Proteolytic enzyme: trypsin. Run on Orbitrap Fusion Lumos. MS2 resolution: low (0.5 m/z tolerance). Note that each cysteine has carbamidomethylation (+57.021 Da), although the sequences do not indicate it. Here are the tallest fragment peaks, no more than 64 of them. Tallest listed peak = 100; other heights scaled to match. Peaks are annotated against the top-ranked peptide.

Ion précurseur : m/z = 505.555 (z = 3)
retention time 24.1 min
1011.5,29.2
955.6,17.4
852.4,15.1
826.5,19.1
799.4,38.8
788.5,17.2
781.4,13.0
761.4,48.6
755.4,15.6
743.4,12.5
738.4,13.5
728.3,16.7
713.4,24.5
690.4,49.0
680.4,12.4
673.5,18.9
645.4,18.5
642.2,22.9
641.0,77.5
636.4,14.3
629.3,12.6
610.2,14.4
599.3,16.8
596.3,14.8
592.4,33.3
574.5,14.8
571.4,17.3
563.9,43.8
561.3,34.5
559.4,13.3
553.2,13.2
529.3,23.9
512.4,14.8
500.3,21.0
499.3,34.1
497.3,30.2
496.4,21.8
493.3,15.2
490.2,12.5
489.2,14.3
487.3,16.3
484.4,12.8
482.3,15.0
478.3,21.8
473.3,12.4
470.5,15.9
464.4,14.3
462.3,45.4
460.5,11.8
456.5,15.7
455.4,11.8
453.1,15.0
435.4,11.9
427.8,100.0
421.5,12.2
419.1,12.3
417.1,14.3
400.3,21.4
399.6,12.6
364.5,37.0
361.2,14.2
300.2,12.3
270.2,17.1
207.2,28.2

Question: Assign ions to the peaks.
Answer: 207.2 is a2, 400.3 is y7^2, 427.8 is y12^3, 512.4 is y4, 563.9 is y10^2, 592.4 is y11^2, 599.3 is y5, 641.0 is y12^2, 728.3 is y6, 799.4 is y7, 1011.5 is y9

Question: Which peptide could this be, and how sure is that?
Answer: SFPGDPDAESHEAR (prob. 99%)

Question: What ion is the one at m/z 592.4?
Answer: Ion y11^2 is the peak at m/z 592.4: the last 11 residues (GDPDAESHEAR), charge 2+.

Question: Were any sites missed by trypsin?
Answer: No.

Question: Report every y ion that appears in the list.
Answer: y4, y5, y6, y7, y9, y10, y11 and y12.